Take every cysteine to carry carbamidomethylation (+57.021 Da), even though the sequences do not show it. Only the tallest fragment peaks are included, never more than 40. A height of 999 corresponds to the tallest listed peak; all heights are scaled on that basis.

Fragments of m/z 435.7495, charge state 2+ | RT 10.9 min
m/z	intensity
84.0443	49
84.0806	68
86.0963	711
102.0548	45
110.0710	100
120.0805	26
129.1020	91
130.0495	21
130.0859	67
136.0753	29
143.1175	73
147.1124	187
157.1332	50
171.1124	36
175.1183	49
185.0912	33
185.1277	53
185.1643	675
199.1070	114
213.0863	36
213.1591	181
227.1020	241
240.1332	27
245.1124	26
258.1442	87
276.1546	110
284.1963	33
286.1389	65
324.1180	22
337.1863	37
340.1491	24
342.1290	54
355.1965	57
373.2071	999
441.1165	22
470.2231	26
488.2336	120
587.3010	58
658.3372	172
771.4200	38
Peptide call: VLAVDPEK (prob. 0.99)
Mods: none
Formula: C39H67N9O13
Calculated monoisotopic mass: 869.4858 Da
Mass error: -1.6 ppm
Intensity explained: 93%
Backbone bonds with an ion: 7 of 7
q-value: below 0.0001
Source protein: Amyloid beta precursor like protein 2 (APLP2, Q06481)
Neutral mass: 869.484 Da
Specificity: one end was not made by the enzyme
Peaks accounted for:
m/z 84.0443: imm E-H2O
m/z 84.0806: imm K-NH3
m/z 86.0963: imm L/I
m/z 102.0548: imm E
m/z 129.1020: y1-H2O
m/z 130.0859: y1-NH3
m/z 143.1175: int. AV-CO
m/z 147.1124: y1
m/z 157.1332: int. LA-CO
m/z 171.1124: int. AV
m/z 185.0912: int. DP-CO
m/z 185.1277: int. LA
m/z 185.1643: a2
m/z 199.1070: int. PE-CO
m/z 213.0863: int. DP
m/z 213.1591: b2
m/z 227.1020: int. PE
m/z 258.1442: y2-H2O
m/z 276.1546: y2
m/z 284.1963: b3
m/z 286.1389: int. AVD
m/z 324.1180: int. DPE-H2O
m/z 342.1290: int. DPE
m/z 355.1965: y3-H2O
m/z 373.2071: y3
m/z 470.2231: y4-H2O
m/z 488.2336: y4
m/z 587.3010: y5
m/z 658.3372: y6
m/z 771.4200: y7

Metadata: Sampled organism(s): Homo sapiens. enzyme=trypsin. Fragmentation by HCD; spectra measured on Thermo Orbitrap Fusion Lumos Tribrid.